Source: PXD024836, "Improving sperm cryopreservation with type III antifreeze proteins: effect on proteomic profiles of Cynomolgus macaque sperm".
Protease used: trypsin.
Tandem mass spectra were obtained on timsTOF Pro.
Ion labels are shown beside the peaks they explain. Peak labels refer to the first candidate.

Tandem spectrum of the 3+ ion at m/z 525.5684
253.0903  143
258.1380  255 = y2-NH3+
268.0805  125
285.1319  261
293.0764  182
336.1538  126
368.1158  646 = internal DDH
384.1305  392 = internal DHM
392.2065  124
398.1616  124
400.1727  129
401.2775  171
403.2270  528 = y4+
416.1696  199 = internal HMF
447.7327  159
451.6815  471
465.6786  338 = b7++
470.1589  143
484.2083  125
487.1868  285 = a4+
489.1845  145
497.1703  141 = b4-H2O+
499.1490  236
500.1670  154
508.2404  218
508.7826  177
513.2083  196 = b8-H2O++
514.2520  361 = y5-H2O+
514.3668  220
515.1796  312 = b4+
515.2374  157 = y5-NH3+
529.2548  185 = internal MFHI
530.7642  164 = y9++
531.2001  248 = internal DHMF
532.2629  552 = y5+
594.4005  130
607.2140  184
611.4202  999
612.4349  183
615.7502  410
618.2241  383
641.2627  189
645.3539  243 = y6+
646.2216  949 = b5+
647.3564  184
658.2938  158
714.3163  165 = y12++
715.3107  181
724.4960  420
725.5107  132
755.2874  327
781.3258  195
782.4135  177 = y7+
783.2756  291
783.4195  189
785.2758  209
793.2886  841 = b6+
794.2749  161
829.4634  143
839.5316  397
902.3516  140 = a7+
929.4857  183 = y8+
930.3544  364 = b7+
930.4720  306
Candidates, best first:
- FDDHMFHIEGAQK: 99%
Intensity explained: 47%
Bond coverage: 7 of 12
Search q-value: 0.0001